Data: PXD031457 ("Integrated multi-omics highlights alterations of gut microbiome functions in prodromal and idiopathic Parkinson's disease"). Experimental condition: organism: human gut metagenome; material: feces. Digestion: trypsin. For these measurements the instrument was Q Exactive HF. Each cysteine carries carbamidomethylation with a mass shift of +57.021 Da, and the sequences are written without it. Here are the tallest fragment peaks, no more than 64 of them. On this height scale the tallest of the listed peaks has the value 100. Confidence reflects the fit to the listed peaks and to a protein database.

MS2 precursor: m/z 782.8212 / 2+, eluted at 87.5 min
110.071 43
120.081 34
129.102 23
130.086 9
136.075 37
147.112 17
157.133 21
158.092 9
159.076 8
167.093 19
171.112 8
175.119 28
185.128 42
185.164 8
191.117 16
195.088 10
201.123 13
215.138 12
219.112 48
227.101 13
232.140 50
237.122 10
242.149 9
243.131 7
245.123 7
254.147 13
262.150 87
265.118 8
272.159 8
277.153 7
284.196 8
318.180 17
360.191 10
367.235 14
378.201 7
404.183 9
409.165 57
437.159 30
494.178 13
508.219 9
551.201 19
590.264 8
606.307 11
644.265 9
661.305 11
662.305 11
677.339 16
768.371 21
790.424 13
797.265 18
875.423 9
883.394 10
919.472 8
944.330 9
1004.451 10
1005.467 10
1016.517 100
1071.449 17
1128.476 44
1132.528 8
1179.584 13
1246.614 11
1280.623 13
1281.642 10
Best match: (-17.03)-QMGHGGMDFIMDSR
Estimated confidence: high, 99%
Other contenders: none close
Theoretical neutral mass: 1563.6269 Da | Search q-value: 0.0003
Interpreted peaks:
110.071 43 H immonium
120.081 34 F immonium
129.102 23 ?
130.086 9 ?
136.075 37 ?
147.112 17 ?
157.133 21 ?
158.092 9 y1-NH3+
159.076 8 ?
167.093 19 ?
171.112 8 ?
175.119 28 y1+
185.128 42 ?
185.164 8 ?
191.117 16 ?
195.088 10 ?
201.123 13 ?
215.138 12 ?
219.112 48 ?
227.101 13 ?
232.140 50 ?
237.122 10 ?
242.149 9 ?
243.131 7 ?
245.123 7 y2-NH3+
254.147 13 ?
262.150 87 y2+
265.118 8 ?
272.159 8 ?
277.153 7 ?
284.196 8 ?
318.180 17 ?
360.191 10 ?
367.235 14 ?
378.201 7 ?
404.183 9 ?
409.165 57 a4+
437.159 30 b4+
494.178 13 b5+
508.219 9 y4+
551.201 19 b6+
590.264 8 ?
606.307 11 ?
644.265 9 ?
661.305 11 ?
662.305 11 ?
677.339 16 ?
768.371 21 y6+
790.424 13 ?
797.265 18 b8+
875.423 9 ?
883.394 10 y7+
919.472 8 ?
944.330 9 b9+
1004.451 10 ?
1005.467 10 ?
1016.517 100 ?
1071.449 17 y9+
1128.476 44 y10+
1132.528 8 ?
1179.584 13 ?
1246.614 11 ?
1280.623 13 ?
1281.642 10 ?